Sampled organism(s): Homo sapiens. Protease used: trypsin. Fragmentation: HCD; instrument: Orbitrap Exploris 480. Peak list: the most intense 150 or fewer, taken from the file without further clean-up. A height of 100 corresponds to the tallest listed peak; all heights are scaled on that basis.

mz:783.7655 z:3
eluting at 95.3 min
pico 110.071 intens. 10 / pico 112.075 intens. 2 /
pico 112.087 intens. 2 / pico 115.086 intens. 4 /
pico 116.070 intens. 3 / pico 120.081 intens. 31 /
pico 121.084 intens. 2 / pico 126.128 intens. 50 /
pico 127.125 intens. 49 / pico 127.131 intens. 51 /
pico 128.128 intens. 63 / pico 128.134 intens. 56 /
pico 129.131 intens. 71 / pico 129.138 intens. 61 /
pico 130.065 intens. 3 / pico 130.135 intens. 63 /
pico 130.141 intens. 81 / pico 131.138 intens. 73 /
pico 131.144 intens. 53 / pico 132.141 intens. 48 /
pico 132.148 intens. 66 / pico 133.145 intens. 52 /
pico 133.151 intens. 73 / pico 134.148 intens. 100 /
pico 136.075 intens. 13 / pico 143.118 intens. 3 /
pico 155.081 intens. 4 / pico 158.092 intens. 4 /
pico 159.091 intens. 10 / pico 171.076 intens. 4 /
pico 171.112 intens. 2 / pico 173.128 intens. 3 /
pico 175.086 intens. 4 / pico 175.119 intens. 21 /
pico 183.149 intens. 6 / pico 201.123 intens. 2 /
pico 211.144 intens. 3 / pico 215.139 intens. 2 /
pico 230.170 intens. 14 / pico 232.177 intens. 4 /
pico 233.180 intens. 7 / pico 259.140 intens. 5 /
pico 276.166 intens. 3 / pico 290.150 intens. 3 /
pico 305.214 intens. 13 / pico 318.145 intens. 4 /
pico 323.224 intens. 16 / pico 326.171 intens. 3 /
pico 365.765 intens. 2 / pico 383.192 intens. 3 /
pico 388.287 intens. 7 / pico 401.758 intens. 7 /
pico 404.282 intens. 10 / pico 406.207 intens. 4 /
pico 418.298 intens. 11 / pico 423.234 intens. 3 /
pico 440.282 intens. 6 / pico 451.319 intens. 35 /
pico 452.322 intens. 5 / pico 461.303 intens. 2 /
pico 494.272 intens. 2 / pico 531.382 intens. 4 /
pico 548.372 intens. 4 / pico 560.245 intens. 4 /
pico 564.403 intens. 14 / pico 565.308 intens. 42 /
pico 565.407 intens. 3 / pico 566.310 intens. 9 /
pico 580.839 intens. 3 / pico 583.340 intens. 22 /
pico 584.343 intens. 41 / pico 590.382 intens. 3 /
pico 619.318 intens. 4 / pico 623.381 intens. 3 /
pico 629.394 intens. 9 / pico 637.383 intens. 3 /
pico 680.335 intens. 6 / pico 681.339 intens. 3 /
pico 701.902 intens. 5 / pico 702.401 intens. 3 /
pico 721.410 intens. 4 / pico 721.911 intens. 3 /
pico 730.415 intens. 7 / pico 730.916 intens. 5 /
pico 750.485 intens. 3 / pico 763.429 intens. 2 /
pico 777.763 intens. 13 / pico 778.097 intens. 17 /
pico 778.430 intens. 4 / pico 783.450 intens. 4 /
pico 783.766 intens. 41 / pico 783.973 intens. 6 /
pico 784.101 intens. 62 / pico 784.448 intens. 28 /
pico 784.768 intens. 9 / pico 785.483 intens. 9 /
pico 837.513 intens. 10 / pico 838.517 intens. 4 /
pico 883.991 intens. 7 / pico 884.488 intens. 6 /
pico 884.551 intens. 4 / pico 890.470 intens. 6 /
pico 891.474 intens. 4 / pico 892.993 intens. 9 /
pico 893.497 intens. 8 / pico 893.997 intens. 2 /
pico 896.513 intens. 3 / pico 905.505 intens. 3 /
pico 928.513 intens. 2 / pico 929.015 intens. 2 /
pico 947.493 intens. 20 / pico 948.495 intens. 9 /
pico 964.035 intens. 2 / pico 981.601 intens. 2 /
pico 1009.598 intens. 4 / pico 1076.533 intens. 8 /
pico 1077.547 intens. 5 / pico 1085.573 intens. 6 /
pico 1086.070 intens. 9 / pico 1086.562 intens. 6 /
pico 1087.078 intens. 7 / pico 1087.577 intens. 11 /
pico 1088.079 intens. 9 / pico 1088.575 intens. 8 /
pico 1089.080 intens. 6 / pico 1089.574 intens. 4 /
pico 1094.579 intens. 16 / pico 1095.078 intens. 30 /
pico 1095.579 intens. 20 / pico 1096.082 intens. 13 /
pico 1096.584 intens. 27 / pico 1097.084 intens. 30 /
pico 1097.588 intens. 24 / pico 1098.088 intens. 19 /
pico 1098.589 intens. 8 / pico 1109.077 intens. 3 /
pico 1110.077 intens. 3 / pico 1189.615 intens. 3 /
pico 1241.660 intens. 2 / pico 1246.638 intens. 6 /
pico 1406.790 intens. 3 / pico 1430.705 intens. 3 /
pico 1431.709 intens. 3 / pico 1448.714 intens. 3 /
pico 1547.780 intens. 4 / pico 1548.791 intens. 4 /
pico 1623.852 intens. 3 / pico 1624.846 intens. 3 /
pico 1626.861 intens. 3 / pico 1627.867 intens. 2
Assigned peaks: 175.12 (y1 +R); 276.17 (y2 +T); 423.23 (y3 +F); 494.27 (y4 +A); 565.31 (y5 +A); 680.34 (y6 +D); 890.47 (y8 +PI); 947.49 (y9 +G); 1076.53 (y10 +E); 1189.62 (y11 +I); 1246.64 (y12 +G); 1448.71 (y13 +W[Oxidation]); 1547.78 (y14 +V); 418.30 (b1 +[TMTpro]-L); 531.38 (b2 +I); 401.76 (b4²⁺ +RD); 580.84 (b7²⁺ +VW[Oxidation]G); 637.38 (b8²⁺ +I); 701.90 (b9²⁺ +E); 730.42 (b10²⁺ +G); 892.99 (b13²⁺ +PID); 928.51 (b14²⁺ +A); 964.04 (b15²⁺ +A); 158.09 (y1-NH3); 259.14 (y2-NH3); 406.21 (y3-NH3); 1430.71 (y13-H2O); 785.48 (b4-NH3); 884.55 (b5-NH3); 721.41 (b10-H2O²⁺); 883.99 (b13-H2O²⁺); 777.76 (precursor-H2O³⁺); 783.77 (precursor³⁺); 290.15 (internal-AAF); 326.17 (internal-PID); 383.19 (internal-GPID); 112.09 (imm. R-NH3); 120.08 (imm. F); 159.09 (imm. W); 305.21 (tag ion); 126.13 (tag reporter); 127.13 (tag reporter); 127.13 (tag reporter); 128.13 (tag reporter); 128.13 (tag reporter); 129.13 (tag reporter); 129.14 (tag reporter); 130.14 (tag reporter); 130.14 (tag reporter); 131.14 (tag reporter); 131.14 (tag reporter); 132.14 (tag reporter); 132.15 (tag reporter); 133.15 (tag reporter); 133.15 (tag reporter); 134.15 (tag reporter); 121.08 (imm. F M+1); 566.31 (y5 M+1); 681.34 (y6 M+1); 702.40 (b9²⁺ M+1); 721.91 (b10-H2O²⁺ M+1); 730.92 (b10²⁺ M+1); 778.10 (precursor-H2O³⁺ M+1); 778.43 (precursor-H2O³⁺ M+2); 784.10 (precursor³⁺ M+1); 884.49 (b13-H2O²⁺ M+1); 891.47 (y8 M+1); 893.50 (b13²⁺ M+1); 894.00 (b13²⁺ M+2); 929.02 (b14²⁺ M+1); 948.50 (y9 M+1); 1431.71 (y13-H2O M+1); 1548.79 (y14 M+1)
Peptide call: [TMTpro]-LIRDVW[Oxidation]GIEGPIDAAFTR
Confidence in the match: 0.90
PTMs: a TMTpro tag on the N-terminus and oxidation on W6; Formula: C101[13C]7H170N26[15N]2O30; Theoretical neutral mass: 2348.2813 Da; Share of listed intensity explained: 70%; Backbone bonds with an ion: 15 of 17; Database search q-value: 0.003; Protein: Vitronectin (VTN, P04004); Location: 195-212